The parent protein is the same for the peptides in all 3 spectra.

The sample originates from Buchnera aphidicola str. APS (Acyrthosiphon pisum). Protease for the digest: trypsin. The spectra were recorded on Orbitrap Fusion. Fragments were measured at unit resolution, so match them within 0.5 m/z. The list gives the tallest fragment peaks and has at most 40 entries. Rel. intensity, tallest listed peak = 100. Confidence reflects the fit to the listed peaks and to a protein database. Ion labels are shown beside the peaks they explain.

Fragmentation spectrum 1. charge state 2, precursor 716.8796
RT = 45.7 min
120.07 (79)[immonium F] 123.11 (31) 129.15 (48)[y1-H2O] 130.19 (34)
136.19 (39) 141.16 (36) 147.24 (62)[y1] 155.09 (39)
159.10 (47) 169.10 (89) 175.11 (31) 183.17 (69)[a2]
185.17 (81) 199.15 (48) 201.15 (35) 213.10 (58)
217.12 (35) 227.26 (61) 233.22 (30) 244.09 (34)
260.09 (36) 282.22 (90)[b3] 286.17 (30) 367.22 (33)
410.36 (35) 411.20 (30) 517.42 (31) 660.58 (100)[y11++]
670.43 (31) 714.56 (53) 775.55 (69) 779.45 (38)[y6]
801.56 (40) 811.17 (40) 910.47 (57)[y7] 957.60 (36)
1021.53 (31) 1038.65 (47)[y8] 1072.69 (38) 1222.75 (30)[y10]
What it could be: {"LPAIQMLEENFK": "almost certain, 99%"}

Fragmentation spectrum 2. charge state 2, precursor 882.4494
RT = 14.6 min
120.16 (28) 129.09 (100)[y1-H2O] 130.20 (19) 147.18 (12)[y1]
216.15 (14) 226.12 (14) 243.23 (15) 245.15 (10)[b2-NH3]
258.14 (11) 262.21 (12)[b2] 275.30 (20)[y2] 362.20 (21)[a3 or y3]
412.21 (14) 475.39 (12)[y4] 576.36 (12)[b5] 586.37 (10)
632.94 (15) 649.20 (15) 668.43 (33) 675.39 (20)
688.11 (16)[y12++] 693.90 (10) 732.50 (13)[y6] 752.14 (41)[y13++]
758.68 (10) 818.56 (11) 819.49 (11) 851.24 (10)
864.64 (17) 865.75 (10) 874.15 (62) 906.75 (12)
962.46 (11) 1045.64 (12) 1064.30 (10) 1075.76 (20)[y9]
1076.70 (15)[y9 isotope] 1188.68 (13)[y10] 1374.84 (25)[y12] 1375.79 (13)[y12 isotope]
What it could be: {"FNKGELNNDEQLSKK": "almost certain, 99%"}

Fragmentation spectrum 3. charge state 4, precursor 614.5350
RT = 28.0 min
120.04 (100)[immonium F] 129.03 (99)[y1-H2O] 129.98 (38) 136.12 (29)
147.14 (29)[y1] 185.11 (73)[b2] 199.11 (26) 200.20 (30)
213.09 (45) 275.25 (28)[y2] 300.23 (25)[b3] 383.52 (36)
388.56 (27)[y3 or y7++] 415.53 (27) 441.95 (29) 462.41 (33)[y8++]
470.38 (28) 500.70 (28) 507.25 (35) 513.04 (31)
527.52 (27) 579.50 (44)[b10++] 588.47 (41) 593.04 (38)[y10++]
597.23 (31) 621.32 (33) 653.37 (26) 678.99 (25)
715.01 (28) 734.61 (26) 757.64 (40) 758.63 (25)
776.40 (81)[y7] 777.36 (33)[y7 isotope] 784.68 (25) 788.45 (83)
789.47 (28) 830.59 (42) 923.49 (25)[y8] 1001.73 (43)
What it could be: {"SPDNIKEDEEIM(+15.99)DFGDESIKK": "almost certain, 99%"}

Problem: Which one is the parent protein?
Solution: Phosphoglycerate kinase (pgk, P57525).

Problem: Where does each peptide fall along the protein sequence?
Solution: FNKGELNNDEQLSKK (115-129), SPDNIKEDEEIMDFGDESIKK (273-293), LPAIQMLEENFK (375-386).

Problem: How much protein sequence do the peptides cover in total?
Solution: Residue count: 48 covered of 390 total (12%).